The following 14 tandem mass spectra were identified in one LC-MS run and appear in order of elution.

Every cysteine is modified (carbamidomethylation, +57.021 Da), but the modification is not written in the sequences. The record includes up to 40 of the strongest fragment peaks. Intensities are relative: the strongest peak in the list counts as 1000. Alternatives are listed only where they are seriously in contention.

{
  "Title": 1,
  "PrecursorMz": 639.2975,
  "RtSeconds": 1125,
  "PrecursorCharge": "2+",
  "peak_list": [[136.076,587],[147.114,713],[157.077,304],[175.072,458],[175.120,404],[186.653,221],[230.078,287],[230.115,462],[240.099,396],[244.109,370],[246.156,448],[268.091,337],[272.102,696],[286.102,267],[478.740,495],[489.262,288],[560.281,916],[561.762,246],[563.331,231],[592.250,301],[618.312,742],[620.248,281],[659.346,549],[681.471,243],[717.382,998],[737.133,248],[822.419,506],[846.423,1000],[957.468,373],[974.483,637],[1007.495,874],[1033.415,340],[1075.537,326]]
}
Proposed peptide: DSTQEVEDNIK
Confidence: 0.99
Matched peaks: 846.423 (y7), 717.382 (y6), 618.312 (y5), 147.114 (y1), 974.483 (y8), 478.740 (y8-H2O 2+), 230.115 (int TQ), 175.072 (a2), 1075.537 (y9), 230.078 (int DN), 286.102 (b3-H2O)

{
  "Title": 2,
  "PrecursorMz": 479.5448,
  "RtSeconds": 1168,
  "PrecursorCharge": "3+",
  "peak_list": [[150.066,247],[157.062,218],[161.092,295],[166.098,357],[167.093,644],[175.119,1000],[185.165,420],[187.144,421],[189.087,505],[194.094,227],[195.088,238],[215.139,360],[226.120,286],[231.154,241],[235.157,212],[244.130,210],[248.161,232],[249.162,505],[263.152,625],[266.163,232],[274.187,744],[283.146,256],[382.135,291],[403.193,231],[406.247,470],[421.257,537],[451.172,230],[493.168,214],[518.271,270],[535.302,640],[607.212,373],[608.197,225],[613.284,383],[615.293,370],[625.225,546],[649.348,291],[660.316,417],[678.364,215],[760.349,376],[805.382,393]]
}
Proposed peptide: EDHENYNNFVR
Confidence: 0.99
Matched peaks: 175.119 (y1), 274.187 (y2), 535.302 (y4), 625.225 (b5), 421.257 (y3), 607.212 (b5-H2O), 649.348 (y5), 382.135 (b3), 518.271 (y4-NH3), 608.197 (b5-NH3), 493.168 (b4-H2O)

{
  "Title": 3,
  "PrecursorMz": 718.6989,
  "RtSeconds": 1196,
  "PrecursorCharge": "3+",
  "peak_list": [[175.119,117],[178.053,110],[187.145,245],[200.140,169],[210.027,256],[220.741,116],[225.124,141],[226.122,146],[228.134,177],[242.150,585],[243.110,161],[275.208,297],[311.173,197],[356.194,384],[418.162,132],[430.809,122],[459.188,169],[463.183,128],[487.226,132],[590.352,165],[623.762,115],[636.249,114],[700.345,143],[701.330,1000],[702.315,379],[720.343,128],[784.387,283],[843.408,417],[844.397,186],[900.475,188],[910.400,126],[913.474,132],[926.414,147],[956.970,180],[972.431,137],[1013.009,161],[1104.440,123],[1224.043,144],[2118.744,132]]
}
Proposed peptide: IQNITQNNSDLHADISDKK
Confidence: 0.90
Matched peaks: 242.150 (b2), 843.408 (y15 2+), 356.194 (b3), 275.208 (y2), 956.970 (y17 2+), 590.352 (y5), 225.124 (b2-NH3), 913.474 (y8), 720.343 (y13-NH3 2+)

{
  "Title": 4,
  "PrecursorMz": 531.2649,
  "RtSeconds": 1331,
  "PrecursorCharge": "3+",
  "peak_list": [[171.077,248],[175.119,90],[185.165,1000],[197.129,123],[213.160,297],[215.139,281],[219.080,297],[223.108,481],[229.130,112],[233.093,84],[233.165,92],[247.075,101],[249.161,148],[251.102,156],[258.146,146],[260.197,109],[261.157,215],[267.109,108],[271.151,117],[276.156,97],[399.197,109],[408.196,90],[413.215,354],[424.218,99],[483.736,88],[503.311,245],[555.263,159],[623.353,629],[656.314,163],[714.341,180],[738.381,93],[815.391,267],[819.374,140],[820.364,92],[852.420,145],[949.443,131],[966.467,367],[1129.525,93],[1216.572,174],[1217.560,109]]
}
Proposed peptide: VLYSYNNDPIHEK
Confidence: 0.99
Matched peaks: 185.165 (a2), 623.353 (y5), 223.108 (int YS-CO), 966.467 (y8), 413.215 (y3), 213.160 (b2), 714.341 (b12-H2O 2+), 1216.572 (y10), 251.102 (int YS), 258.146 (y2-H2O), 852.420 (y7), 949.443 (y8-NH3), 267.109 (int HE), 276.156 (y2), 738.381 (y6), 1129.525 (y9), 483.736 (y8 2+), 233.093 (int YS-H2O)

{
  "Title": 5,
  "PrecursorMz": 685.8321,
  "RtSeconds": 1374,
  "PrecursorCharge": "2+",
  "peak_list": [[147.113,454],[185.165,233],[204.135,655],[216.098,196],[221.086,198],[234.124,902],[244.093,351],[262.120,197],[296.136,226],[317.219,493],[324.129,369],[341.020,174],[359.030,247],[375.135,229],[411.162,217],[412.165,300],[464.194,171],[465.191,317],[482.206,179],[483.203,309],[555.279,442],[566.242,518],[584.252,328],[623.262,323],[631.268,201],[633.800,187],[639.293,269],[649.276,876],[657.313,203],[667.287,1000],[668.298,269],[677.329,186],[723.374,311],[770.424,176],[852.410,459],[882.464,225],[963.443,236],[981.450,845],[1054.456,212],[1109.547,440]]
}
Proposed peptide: NFKEEGSFDLGK
Confidence: 0.99
Matched peaks: 234.124 (a2), 981.450 (y9), 204.135 (y2), 317.219 (y3), 852.410 (y8), 147.113 (y1), 555.279 (y10 2+), 1109.547 (y10), 723.374 (y7), 963.443 (y9-H2O), 1054.456 (b9), 631.268 (b5-NH3), 262.120 (b2), 677.329 (prec-NH3 2+)

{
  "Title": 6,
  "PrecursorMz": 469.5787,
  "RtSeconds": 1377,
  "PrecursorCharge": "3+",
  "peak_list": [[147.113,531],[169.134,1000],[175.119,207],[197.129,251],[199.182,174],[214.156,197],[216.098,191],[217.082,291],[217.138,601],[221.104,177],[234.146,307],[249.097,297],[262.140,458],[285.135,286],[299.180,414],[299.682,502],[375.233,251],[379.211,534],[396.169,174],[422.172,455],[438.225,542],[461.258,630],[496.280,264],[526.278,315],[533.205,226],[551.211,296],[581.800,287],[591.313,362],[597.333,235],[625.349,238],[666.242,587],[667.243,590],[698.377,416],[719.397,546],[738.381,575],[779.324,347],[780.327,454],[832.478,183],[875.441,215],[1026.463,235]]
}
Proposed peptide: LMTDNIDTLKDK
Confidence: 0.90
Matched peaks: 217.138 (a2), 719.397 (y6), 147.113 (y1), 262.140 (y2), 581.800 (y10 2+), 832.478 (y7)
Probably co-isolated: IQHFVLDECDK/3 at m/z 468.56, with 379.211 (b3), 422.172 (y3), 526.278 (b4), 551.211 (y4), 625.349 (b5), 666.242 (y5), 779.324 (y6)

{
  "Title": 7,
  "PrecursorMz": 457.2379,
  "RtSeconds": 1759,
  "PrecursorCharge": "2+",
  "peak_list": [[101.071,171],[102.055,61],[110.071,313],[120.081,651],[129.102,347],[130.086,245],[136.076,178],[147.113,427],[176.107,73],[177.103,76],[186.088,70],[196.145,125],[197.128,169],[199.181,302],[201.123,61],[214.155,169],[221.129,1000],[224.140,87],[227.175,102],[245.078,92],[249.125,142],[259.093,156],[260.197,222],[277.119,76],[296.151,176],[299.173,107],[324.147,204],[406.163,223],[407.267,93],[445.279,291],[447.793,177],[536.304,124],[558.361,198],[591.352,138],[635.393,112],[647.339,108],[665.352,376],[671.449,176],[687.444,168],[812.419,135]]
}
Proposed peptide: TFEEFLK
Confidence: 0.99
Matched peaks: 221.129 (a2), 120.081 (imm F), 147.113 (y1), 665.352 (y5), 129.102 (y1-H2O), 130.086 (y1-NH3), 406.163 (int FEE), 260.197 (y2), 259.093 (int EE), 249.125 (b2), 812.419 (y6), 536.304 (y4), 647.339 (y5-H2O), 407.267 (y3), 277.119 (int FE), 102.055 (imm E)

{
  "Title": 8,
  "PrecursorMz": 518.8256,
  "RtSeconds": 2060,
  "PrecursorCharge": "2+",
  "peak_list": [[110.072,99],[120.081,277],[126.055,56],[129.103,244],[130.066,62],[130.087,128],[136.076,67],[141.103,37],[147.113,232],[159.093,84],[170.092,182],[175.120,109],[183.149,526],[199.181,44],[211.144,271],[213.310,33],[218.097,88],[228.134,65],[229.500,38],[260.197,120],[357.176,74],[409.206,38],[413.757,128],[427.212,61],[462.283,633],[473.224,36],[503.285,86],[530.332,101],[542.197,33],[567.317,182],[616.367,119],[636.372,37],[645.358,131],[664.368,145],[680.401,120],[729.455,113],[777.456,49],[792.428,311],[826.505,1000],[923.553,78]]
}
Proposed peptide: LPPLLNEIK
Confidence: 0.99
Matched peaks: 826.505 (y7), 462.283 (y8 2+), 183.149 (a2), 211.144 (b2), 129.103 (y1-H2O), 147.113 (y1), 567.317 (int PLLNE), 664.368 (int PPLLNE), 130.087 (y1-NH3), 413.757 (y7 2+), 260.197 (y2), 680.401 (int PLLNEI), 616.367 (y5), 729.455 (y6), 503.285 (y4), 923.553 (y8), 357.176 (int LNE), 228.134 (int LN), 777.456 (b7)

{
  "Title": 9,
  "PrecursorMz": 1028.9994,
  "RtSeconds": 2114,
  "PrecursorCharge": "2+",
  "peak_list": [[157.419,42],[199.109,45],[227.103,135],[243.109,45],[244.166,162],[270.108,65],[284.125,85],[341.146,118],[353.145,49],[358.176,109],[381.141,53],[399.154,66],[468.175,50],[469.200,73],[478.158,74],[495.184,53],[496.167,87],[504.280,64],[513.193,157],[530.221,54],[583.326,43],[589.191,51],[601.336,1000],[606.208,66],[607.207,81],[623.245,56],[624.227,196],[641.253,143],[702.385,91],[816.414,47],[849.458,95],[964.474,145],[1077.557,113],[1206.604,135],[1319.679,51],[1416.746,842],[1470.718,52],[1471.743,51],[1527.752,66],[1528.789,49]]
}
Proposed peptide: DGPENQPIEIDFTPPYPK
Confidence: 0.99
Matched peaks: 601.336 (y5), 1416.746 (y12), 624.227 (b6-NH3), 244.166 (y2), 513.193 (b5), 964.474 (y8), 641.253 (b6), 227.103 (int PE), 1206.604 (y10), 341.146 (int PEN), 1077.557 (y9), 358.176 (int PPY), 849.458 (y7), 702.385 (y6), 496.167 (b5-NH3), 284.125 (int GPE), 1527.752 (y13-NH3), 399.154 (b4), 270.108 (b3), 504.280 (y4), 623.245 (b6-H2O), 381.141 (b4-H2O), 495.184 (b5-H2O), 1319.679 (y11), 243.109 (int NQ), 199.109 (int TP)

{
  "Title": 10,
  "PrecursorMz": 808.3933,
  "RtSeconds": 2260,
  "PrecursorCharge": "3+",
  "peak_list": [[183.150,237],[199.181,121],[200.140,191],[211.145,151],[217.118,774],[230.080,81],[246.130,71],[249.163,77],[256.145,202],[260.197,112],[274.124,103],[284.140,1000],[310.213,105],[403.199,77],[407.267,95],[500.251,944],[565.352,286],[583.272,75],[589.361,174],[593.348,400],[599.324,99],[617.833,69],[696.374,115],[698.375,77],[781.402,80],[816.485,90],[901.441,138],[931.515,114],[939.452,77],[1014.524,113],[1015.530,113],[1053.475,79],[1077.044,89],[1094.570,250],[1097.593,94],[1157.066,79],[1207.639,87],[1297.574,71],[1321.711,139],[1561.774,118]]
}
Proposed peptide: NIMHSIENNENLLDSFYLEK
Confidence: 0.90
Matched peaks: 200.140 (a2), 901.441 (y7), 1015.530 (y8 isotope), 1014.524 (y8), 939.452 (b8), 583.272 (b5)

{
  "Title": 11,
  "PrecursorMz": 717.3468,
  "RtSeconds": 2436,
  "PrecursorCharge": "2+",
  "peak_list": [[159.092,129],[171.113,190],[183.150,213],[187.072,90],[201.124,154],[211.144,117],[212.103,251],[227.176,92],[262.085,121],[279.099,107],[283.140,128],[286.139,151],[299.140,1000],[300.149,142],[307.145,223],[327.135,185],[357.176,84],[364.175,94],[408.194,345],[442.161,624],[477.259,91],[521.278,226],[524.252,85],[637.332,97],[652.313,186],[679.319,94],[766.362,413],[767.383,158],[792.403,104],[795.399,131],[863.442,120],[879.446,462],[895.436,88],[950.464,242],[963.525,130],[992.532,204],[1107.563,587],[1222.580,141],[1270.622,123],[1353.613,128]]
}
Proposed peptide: YYDILNMLTCK
Confidence: 0.99
Matched peaks: 299.140 (a2), 442.161 (b3), 1107.563 (y9), 879.446 (y7), 766.362 (y6), 408.194 (y3), 521.278 (y4), 307.145 (y2), 992.532 (y8), 652.313 (y5), 327.135 (b2), 1270.622 (y10), 262.085 (int TC), 279.099 (int YD), 227.176 (int IL)

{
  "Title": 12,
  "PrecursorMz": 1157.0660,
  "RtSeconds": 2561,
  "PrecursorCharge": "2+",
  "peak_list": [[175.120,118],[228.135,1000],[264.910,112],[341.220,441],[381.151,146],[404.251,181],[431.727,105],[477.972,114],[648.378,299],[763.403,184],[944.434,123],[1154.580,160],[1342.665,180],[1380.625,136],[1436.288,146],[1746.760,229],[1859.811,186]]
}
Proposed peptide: LNILNCNESTDIYDMIGSLK
Confidence: 0.90
Matched peaks: 228.135 (b2), 341.220 (b3), 648.378 (y6), 1859.811 (y16), 763.403 (y7), 404.251 (y4), 1342.665 (y12), 1154.580 (y10)

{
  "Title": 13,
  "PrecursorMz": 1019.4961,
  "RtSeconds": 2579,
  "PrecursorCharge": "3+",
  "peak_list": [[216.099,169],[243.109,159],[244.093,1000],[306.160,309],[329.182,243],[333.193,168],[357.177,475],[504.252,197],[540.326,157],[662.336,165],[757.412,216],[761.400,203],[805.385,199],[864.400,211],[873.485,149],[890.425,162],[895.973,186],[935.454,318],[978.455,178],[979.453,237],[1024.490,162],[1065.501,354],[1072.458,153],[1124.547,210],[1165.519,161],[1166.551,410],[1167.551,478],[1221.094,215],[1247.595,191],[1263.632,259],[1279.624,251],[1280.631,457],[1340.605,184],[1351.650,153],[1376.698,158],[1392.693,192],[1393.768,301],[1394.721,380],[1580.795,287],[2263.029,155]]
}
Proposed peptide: DQLFISPIEHTTSFTNTTFDVIQDMR
Confidence: 0.90
Matched peaks: 244.093 (b2), 357.177 (b3), 306.160 (y2), 1263.632 (b11-H2O), 329.182 (a3), 1124.547 (y9), 761.400 (y6), 504.252 (b4), 216.099 (a2), 662.336 (y5)

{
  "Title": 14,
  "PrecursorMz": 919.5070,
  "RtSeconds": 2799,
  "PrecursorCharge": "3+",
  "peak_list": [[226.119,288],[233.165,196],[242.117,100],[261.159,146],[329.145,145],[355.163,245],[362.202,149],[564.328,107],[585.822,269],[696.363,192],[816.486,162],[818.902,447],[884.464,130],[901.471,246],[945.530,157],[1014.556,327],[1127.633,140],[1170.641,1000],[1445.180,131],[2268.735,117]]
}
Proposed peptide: FLSPNTQIILSSATLPQEVLEITNK
Confidence: 0.90
Matched peaks: 1170.641 (y10), 1014.556 (b9), 226.119 (int PQ), 585.822 (y10 2+), 901.471 (b8), 355.163 (int PQE), 233.165 (a2), 816.486 (y7), 945.530 (y8), 362.202 (y3), 261.159 (b2), 1127.633 (b10), 884.464 (b8-NH3)

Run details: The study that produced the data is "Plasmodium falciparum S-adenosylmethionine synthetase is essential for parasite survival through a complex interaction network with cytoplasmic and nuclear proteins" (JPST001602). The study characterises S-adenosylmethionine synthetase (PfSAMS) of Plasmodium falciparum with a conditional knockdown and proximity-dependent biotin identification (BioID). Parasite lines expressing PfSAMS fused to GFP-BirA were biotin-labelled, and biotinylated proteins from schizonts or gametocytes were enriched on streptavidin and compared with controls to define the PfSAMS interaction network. Sample conditions: organism: Plasmodium falciparum; strain: NF54; extract: streptavidin pull-down of biotinylated proteins; method: nanoLC-MS/MS Orbitrap Exploris 480 DDA positive mode. Peptides were generated by digestion with trypsin. Method used for fragmentation: HCD.